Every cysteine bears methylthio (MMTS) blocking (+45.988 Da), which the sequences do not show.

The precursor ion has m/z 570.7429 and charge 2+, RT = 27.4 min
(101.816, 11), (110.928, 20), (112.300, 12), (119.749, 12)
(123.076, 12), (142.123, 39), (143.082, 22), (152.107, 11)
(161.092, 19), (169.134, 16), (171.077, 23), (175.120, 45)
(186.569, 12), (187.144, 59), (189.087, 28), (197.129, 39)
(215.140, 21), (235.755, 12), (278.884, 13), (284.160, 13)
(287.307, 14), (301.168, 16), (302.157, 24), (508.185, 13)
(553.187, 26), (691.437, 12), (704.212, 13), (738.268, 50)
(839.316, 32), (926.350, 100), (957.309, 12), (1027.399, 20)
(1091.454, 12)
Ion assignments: 175.120 y(1), 553.187 y(4), 738.268 y(6), 839.316 y(7), 926.350 y(8), 1027.399 y(9), 215.140 b(2), 197.129 b(2)-H2O, 284.160 b(3)-H2O, 187.144 a(2), 161.092 TS-CO internal, 171.077 TS-H2O internal, 189.087 TS internal
Peptide matches:
1. LTSTGQCNDR 0.99
Modifications: only the fixed ones
Chemical formula: C42H73N15O18S2
Theoretical neutral mass: 1139.4699 Da
Error: +1.1 ppm
Intensity explained: 61%
Bonds covered: 6 of 9
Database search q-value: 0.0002
Protein match: Fibrillin-1 (Fbn1, Q61554)
Taxon: Mus musculus
Measured neutral mass: 1139.471 Da

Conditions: Organism of origin: Mus musculus. Atlas of the normal mouse pancreas matrisome, built to inform a synthetic 3D matrix for pancreatic ductal adenocarcinoma organoids. Extracellular matrix proteins from normal pancreata of 10 C57BL/6 mice were profiled by label-free LC-MS/MS. ECM proteins solubilised in urea/SDS, reduced (TCEP), alkylated (MMTS), deglycosylated (PNGaseF), S-Trap trypsin digestion, C18 desalting; nano-LC C18 70 min gradient, Q Exactive HF-X data-dependent MS2, label-free quantification, repeated injections. Experimental condition: strain: C57BL/6; material: pancreas; health: normal; extract: extracellular matrix proteins. The sample was digested using trypsin. Measurements were performed with Q Exactive HF-X as the instrument.